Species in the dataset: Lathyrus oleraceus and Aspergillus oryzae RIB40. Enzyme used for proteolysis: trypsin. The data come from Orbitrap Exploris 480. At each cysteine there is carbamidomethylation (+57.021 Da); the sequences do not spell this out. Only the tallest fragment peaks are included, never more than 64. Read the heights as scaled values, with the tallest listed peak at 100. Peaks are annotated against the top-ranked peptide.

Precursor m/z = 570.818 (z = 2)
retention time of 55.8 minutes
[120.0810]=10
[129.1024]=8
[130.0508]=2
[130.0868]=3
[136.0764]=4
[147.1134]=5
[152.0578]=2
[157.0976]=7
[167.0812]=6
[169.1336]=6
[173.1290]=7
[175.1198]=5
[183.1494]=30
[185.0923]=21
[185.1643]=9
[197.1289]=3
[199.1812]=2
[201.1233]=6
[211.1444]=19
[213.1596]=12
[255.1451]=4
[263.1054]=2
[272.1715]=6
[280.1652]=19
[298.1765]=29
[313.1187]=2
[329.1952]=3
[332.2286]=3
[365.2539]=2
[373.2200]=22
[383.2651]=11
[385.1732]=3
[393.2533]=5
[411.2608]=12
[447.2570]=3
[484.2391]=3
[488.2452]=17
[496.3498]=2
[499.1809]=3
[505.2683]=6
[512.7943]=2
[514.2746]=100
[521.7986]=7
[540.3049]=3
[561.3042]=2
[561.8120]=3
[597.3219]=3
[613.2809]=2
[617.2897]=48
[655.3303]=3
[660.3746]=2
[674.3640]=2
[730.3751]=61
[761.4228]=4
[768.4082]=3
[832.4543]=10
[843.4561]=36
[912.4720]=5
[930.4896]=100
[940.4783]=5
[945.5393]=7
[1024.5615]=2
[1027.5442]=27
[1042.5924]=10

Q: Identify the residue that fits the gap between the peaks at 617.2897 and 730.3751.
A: Between the peaks lies a gap of 113.0854, matching leucine or isoleucine (L/I), for which the residue mass is 113.0841.

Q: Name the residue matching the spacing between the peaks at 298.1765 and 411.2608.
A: Delta = 113.0843; match: leucine or isoleucine (L/I) (residue mass 113.0841).

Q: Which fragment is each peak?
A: 157.10 internal-PS-CO, 167.08 internal-PS-H2O, 173.13 internal-SL-CO, 175.12 y(1), 183.15 a(2), 185.09 internal-PS, 201.12 internal-SL, 211.14 b(2), 255.15 y(2)-NH3, 272.17 y(2), 280.17 b(3)-H2O, 298.18 b(3), 373.22 y(3), 383.27 a(4), 393.25 b(4)-H2O, 411.26 b(4), 488.25 y(4), 505.27 y(9)-H2O²⁺, 514.27 y(9)²⁺, 540.30 internal-PSLLE, 561.81 precursor-H2O²⁺, 617.29 y(5), 655.33 internal-PSLLED, 730.38 y(6), 768.41 b(7), 843.46 y(7), 912.47 y(8)-H2O, 930.49 y(8), 1027.54 y(9)

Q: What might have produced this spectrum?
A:
* LPSLLEDTPR (prob. 0.99)

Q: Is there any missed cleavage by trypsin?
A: No missed cleavages.